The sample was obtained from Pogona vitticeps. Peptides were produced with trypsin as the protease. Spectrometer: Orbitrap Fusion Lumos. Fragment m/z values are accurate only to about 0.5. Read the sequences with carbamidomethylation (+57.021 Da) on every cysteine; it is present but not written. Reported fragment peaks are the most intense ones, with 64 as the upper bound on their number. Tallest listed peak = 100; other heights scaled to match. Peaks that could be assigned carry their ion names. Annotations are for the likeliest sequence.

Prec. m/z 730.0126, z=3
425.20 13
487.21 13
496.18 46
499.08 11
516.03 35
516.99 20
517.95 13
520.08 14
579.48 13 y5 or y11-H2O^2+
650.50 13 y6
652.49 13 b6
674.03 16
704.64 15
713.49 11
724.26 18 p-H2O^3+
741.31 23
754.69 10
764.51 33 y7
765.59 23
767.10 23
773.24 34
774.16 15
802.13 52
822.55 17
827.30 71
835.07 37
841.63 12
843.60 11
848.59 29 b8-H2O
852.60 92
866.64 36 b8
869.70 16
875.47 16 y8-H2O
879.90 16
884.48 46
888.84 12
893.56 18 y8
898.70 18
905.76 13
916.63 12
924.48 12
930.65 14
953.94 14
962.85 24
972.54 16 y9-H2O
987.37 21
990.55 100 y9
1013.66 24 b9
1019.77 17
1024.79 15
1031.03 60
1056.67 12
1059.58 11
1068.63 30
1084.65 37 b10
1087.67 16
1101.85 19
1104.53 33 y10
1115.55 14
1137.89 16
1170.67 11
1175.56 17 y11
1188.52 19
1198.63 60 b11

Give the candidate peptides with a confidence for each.
SRGFGFITFANPENASDAMR - secure

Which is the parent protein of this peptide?
RNA-binding protein 3 (LOC110081131, A0A6J0TXJ0), residues 46 to 65.